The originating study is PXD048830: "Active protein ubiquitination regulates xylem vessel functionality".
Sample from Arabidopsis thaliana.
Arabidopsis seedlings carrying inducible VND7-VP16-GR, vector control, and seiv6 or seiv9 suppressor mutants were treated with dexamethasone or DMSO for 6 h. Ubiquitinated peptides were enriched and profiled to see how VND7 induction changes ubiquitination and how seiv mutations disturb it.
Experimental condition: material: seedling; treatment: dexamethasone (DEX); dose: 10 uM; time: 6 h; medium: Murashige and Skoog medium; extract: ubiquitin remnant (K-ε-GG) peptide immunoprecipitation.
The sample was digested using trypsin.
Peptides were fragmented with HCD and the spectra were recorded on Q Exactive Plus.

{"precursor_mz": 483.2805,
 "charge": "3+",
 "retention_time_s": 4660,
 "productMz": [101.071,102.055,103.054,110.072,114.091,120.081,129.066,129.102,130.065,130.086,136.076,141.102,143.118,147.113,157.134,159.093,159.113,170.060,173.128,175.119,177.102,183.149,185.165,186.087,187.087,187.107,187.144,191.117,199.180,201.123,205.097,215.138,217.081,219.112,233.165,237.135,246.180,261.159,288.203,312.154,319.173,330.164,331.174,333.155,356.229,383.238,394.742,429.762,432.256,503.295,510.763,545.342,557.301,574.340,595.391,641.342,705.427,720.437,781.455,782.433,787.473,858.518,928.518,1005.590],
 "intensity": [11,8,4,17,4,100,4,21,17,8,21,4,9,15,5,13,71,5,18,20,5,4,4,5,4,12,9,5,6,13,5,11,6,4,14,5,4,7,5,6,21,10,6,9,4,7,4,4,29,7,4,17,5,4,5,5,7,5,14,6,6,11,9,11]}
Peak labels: 175.119 (y1 +R); 319.173 (y3 +GS); 432.256 (y4 +I); 545.342 (y5 +I); 787.473 (y6 +K[GG]); 858.518 (y7 +A); 429.762 (y7(2+)); 1005.590 (y8 +F); 503.295 (y8(2+)); 201.123 (b2 +LS); 330.164 (b3 +E); 312.154 (b3-H2O); 173.128 (a2); 102.055 (imm(E)); 120.081 (imm(F))
Best candidate: LSEIFAK[GG]IIGSR
Confidence: 99%
Mods: a diglycine remnant of ubiquitin on K7 | Monoisotopic mass: 1446.8195 Da | Precursor error: +0.1 ppm | Cleavages seen: 9 of 11 | Measured neutral mass: 1446.820 Da | Residues the ladder does not order: L1-S2, G10-S11